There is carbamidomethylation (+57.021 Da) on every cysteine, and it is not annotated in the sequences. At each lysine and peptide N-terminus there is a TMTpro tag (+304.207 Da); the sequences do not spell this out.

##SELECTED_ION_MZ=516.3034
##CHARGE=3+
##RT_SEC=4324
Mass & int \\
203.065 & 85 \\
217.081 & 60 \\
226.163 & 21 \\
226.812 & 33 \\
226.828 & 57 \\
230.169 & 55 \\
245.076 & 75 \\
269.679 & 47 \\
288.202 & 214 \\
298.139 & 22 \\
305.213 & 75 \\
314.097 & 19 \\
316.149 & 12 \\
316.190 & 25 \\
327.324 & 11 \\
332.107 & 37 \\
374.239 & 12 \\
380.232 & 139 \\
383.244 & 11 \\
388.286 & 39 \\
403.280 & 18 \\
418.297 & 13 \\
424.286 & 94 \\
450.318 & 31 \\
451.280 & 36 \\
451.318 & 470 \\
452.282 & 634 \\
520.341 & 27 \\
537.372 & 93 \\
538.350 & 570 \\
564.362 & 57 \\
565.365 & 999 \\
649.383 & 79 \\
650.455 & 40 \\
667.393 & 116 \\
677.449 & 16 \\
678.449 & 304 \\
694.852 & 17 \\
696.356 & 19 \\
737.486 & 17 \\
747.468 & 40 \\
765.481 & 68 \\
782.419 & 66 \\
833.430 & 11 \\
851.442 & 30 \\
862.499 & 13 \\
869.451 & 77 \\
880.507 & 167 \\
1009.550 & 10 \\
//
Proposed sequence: FLLSDESK - 99%
Calculated monoisotopic mass: 1545.8900 Da | Error: -1.0 ppm | Bond coverage: 7 of 7 | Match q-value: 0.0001 | Order taken from the database: none
Peak identities:
| m/z | ion |
|---|---|
| 203.07 | int SD |
| 217.08 | int ES |
| 226.16 | y1 2+ |
| 245.08 | int DE |
| 269.68 | y2 2+ |
| 298.14 | int LSD-H2O |
| 305.21 | intact tag |
| 314.10 | int SDE-H2O |
| 316.15 | int LSD |
| 332.11 | int SDE |
| 424.29 | a1 |
| 451.32 | y1 |
| 452.28 | b1 |
| 520.34 | y2-H2O |
| 537.37 | a2 |
| 538.35 | y2 |
| 565.37 | b2 |
| 649.38 | y3-H2O |
| 650.46 | a3 |
| 667.39 | y3 |
| 678.45 | b3 |
| 737.49 | a4 |
| 747.47 | b4-H2O |
| 765.48 | b4 |
| 782.42 | y4 |
| 851.44 | y5-H2O |
| 862.50 | b5-H2O |
| 869.45 | y5 |
| 880.51 | b5 |
| 1009.55 | b6 |

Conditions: Material from Bdellovibrio bacteriovorus HD100 was analysed. Conditions of this sample: strain: HD100 and K-12 MG1655; material: cell pellet; genotype: wild type; medium: Ca/HEPES buffer. Proteins were subjected to digestion with trypsin. Recorded on Orbitrap Fusion Lumos.